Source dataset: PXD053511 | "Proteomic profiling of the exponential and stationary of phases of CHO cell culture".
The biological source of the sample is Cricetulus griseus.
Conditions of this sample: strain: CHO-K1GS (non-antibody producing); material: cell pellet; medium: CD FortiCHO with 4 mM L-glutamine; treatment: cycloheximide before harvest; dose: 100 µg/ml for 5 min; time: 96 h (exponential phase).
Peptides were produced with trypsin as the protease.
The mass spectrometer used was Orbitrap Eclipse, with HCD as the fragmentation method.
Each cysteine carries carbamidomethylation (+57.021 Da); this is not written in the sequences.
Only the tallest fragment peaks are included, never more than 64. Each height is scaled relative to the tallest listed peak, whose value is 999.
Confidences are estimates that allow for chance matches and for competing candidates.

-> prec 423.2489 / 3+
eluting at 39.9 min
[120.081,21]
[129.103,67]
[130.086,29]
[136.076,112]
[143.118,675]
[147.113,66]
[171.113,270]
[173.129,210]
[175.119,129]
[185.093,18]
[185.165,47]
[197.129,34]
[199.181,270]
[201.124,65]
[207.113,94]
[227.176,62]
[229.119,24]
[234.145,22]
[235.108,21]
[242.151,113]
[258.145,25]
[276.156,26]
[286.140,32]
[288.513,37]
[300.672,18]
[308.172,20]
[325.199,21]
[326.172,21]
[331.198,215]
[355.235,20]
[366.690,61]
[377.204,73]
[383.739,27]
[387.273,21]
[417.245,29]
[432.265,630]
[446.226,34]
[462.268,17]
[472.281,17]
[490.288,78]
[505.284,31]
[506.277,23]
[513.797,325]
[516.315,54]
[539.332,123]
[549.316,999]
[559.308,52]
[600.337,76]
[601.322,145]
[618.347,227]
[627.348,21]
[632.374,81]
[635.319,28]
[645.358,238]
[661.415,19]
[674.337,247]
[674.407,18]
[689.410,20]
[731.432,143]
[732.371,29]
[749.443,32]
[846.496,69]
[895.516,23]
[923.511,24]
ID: GLAYPARPGPLR [99%]
PTMs: none
Chemical formula: C58H94N18O14
Theoretical neutral mass: 1266.7197 Da
Cleavages seen: 6 of 11
Taxon: Cricetulus griseus
Stretches of unproven order: G1-L2, A6-R7, P8-L11
Identified fragments:
ion	m/z
imm. Y	136.08
a2	143.12
b2	171.11
y1	175.12
internal AY-CO	207.11
internal AY	235.11
b3	242.15
internal PAR	325.20
y7^2	383.74
p-H2O^3	417.25
y8^2	432.27
y9-NH3^2	505.28
y9^2	513.80
y5	539.33
y10^2	549.32
y7-NH3	749.44
y8-NH3	846.50
Apparently also in the isolation window: GLDLDPSK (2+), giving y1 147.11, y2 234.15, b3 286.14, y3 331.20, y4 446.23, y5 559.31, y6 674.34